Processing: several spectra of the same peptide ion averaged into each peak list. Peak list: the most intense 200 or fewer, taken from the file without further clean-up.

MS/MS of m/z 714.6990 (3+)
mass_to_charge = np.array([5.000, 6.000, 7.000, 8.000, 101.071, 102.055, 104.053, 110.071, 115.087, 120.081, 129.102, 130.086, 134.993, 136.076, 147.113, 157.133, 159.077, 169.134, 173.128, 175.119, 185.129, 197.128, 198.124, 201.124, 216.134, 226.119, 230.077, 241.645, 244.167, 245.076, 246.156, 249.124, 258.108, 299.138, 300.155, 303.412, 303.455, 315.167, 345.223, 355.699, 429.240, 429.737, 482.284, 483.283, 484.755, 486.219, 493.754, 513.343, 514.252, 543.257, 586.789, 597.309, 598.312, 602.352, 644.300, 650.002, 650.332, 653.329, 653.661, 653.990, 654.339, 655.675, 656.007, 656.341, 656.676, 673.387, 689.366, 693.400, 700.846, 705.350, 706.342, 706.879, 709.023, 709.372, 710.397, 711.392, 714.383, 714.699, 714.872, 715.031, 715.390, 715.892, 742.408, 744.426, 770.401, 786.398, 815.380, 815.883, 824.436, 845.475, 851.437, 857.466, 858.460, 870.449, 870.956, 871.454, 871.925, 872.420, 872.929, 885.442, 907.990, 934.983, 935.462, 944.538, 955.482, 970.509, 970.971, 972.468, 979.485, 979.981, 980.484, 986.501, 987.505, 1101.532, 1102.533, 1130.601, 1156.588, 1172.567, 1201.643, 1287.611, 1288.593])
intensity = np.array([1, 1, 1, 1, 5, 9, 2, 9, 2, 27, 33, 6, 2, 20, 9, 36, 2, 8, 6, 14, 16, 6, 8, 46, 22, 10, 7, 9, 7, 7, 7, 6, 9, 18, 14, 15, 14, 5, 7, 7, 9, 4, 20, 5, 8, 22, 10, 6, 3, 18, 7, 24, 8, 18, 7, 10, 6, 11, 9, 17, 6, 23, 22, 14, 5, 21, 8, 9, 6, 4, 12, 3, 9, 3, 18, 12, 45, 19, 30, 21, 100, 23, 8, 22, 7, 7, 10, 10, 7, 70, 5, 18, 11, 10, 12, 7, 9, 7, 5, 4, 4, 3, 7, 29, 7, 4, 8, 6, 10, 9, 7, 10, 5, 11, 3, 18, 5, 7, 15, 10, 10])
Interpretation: AISKINDLDADEFLDHVAR
Match probability: 0.99
Modified residues: none
Explained intensity: 38%
Order not fixed by the main ion series: A1-I2, S3-K4, N6-D7
Fragment assignments:
157.133  a2
120.081  imm. F
597.309  y5
715.031  parent^3+ iso1
482.284  y4
714.699  parent^3+
857.466  y7
710.397  y6
653.990  y17^3+ iso2
185.129  b2
300.155  int(LDA)
175.119  y1
711.392  y6 iso1
858.460  y7 iso1
1101.532  y9
653.329  y17^3+
979.485  y17^2+
986.501  y8
493.754  y8^2+
815.883  y14^2+ iso1
1288.593  y11 iso1
815.380  y14^2+
1287.611  y11
709.023  parent-NH3^3+
979.981  y17^2+ iso1
241.645  y4^2+
653.661  y17^3+ iso1
871.925  y15^2+
102.055  imm. E
110.071  imm. H
429.240  y7^2+
484.755  y8-H2O^2+
742.408  b7
598.312  y5 iso1
970.971  y17-NH3^2+
244.167  a3
246.156  y2
980.484  y17^2+ iso2
1172.567  y10
872.420  y15^2+ iso1
345.223  y3
644.300  y11^2+
586.789  y10^2+
355.699  y6^2+
513.343  b5
700.846  y12^2+
483.283  y4 iso1
987.505  y8 iso1
1156.588  b11
872.929  y15^2+ iso2
970.509  b9
429.737  y7^2+ iso1
1102.533  y9 iso1

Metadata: The sample was prepared from Escherichia coli. Fragmented by HCD.